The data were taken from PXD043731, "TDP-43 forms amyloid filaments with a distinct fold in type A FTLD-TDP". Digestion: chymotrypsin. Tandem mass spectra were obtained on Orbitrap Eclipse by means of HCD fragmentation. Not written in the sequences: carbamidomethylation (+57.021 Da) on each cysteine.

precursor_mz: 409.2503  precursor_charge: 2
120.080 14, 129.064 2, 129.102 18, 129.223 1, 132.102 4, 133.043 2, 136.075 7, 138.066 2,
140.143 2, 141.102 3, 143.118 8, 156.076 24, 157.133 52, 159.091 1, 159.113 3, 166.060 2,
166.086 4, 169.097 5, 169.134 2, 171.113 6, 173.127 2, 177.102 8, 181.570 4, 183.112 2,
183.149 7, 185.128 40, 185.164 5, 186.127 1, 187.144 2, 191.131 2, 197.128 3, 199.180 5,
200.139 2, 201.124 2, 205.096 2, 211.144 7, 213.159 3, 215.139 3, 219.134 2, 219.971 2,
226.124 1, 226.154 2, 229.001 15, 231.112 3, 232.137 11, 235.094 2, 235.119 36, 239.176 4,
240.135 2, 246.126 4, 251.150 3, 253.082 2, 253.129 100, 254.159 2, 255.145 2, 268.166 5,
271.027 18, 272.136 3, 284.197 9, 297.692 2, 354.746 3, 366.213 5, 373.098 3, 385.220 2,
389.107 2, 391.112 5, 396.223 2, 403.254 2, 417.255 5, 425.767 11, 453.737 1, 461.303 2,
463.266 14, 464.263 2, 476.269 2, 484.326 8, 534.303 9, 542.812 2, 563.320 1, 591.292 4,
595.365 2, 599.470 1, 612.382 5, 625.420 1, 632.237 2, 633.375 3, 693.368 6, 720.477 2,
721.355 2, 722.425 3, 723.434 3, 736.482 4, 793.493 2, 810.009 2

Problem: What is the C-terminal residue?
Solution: The residue is histidine (H).

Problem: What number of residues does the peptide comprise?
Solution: 8 residues in total.

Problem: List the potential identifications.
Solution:
  ALVAPLPH | 0.99

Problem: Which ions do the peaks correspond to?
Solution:
ion	m/z
y1	156.08
y2	253.13
y3	366.21
y4	463.27
y4 2+	232.14
y5	534.30
y6	633.38
b2	185.13
b3	284.20
y1-H2O	138.07
y2-H2O	235.12
a2	157.13
int. AP-CO	141.10
int. VA-CO	143.12
int. AP	169.10
int. VA	171.11
int. PL-CO	183.15
int. LV-CO	185.16
int. PL	211.14
int. LV	213.16
int. VAP	268.17